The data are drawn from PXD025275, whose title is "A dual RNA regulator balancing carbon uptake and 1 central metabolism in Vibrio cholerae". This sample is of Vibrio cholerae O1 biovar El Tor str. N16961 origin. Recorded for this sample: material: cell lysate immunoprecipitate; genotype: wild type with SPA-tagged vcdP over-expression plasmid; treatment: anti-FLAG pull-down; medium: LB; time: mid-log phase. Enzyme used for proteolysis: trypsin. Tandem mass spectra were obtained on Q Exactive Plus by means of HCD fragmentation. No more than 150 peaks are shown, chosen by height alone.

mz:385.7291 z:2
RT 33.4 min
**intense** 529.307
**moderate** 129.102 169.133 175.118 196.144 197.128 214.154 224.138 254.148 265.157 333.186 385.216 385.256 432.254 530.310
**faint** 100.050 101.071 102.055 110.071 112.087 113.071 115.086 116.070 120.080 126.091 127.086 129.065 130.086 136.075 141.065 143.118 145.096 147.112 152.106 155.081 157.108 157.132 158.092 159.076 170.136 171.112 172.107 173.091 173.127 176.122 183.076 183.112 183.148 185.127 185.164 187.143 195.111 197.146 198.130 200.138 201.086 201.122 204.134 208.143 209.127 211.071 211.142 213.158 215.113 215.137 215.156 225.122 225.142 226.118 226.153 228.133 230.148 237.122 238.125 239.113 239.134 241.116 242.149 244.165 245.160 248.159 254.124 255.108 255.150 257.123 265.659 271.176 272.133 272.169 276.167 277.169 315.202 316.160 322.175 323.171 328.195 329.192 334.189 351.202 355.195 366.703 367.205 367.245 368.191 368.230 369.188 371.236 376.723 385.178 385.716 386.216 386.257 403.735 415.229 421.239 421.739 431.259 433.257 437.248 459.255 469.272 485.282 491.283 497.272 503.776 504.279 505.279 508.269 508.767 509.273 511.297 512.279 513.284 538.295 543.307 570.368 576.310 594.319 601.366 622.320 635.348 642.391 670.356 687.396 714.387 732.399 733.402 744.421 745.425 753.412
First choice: QLPVGTR
ID confidence: 99%
Alternative assignments: none found
Mods: none | Formula: C33H59N11O10 | Calculated mass: 769.4446 Da | Mass error: -1.3 ppm | Matched intensity: 58% | Organism: Vibrio cholerae | Order not fixed by the main ion series: none
Explained peaks: 175.12: y1+, 276.17: y2+, 333.19: y3+, 432.25: y4+, 529.31: y5+, 265.16: y5++, 642.39: y6+, 242.15: b2+, 157.11: y1-H2O+, 158.09: y1-NH3+, 316.16: y3-NH3+, 415.23: y4-NH3+, 511.30: y5-H2O+, 512.28: y5-NH3+, 224.14: b2-H2O+, 225.12: b2-NH3+, 322.18: b3-NH3+, 421.24: b4-NH3+, 101.07: a1+, 214.15: a2+, 376.72: parent-H2O++, 141.07: GT-H2O internal, 159.08: GT internal, 169.13: PV-CO internal, 183.15: LP-CO internal, 197.13: PV internal, 211.14: LP internal, 254.15: PVG internal, 355.20: PVGT internal, 112.09: imm(R-NH3), 170.14: PV-CO internal isotope, 176.12: y1+ isotope, 198.13: PV internal isotope, 215.16: a2+ isotope, 225.14: b2-H2O+ isotope, 255.15: PVG internal isotope, 265.66: y5++ isotope, 334.19: y3+ isotope, 433.26: y4+ isotope, 513.28: y5-NH3+ isotope, 530.31: y5+ isotope